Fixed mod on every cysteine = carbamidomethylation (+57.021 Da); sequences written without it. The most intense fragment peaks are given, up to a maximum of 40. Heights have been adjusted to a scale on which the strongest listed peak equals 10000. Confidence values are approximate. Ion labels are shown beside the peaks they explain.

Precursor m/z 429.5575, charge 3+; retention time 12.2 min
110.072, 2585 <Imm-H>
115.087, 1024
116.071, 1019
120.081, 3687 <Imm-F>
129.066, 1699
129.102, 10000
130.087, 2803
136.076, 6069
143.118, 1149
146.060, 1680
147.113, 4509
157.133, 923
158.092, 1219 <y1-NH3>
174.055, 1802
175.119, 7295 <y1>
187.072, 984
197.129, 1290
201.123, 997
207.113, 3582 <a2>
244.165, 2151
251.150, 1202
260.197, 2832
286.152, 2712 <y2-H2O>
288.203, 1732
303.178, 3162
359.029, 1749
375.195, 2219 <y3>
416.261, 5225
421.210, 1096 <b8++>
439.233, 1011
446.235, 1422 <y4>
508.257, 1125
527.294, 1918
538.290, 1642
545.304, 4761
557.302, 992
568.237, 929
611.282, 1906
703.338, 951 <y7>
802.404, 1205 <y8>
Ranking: {"SFIHVADAAAER": "90%"}
Elemental formula: C56H87N17O18
Monoisotopic mass: 1285.6415 Da
Precursor mass error: +7.1 ppm
Explained intensity: 29%
Bonds covered: 5 of 11
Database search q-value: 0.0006
From protein: Glutamyl-tRNA(Gln) amidotransferase subunit A, chloroplastic/mitochondrial (LOC100823644, I1J2G9)
Organism: Brachypodium distachyon
Precursor neutral mass: 1285.651 Da
Stretches of unproven order: S1-H4, A6-A8, A10-E11

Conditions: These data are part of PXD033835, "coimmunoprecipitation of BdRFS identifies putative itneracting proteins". The sample is from Brachypodium distachyon. Recorded for this sample: material: leaf; health: healthy; extract: co-immunoprecipitation eluate, in-gel trypsin digest. Protein digestion was performed with trypsin. The instrument was Q Exactive HF, and the fragmentation method was HCD.